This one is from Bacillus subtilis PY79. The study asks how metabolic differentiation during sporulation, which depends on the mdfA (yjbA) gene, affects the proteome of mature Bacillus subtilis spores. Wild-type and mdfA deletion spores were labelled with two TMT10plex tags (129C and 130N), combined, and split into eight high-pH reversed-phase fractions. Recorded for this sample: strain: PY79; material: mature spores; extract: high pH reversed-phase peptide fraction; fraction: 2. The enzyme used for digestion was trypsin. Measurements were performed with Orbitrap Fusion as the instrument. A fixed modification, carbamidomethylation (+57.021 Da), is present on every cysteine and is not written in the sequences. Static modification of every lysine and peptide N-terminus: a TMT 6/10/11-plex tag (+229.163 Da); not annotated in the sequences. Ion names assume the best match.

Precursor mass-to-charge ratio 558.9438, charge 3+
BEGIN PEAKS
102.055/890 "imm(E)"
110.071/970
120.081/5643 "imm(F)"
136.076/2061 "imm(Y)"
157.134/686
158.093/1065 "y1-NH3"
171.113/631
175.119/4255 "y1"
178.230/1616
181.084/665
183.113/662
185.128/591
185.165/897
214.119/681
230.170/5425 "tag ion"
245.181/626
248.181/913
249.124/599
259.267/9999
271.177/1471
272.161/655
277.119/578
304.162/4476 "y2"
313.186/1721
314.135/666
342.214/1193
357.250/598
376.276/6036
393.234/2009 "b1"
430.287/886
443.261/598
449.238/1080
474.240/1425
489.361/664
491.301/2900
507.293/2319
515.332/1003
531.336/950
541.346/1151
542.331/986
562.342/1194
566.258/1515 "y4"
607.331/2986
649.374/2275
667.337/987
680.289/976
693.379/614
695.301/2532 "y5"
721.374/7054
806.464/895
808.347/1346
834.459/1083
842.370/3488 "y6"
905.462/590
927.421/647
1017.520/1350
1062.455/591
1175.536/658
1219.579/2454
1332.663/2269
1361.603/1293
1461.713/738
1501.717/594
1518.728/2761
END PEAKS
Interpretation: YVNNIFEFDER 0.90
Modifications: only the fixed ones; Chemical formula: C74[13C]4H112N17[15N]O23; Monoisotopic mass: 1673.8252 Da; Error: -9.3 ppm; Intensity explained: 29%; Bond coverage: 6 of 10; Protein: UPF0053 protein YrkA (yrkA, P54428); Location: 204-214; Order taken from the database: V2-I5, F8-D9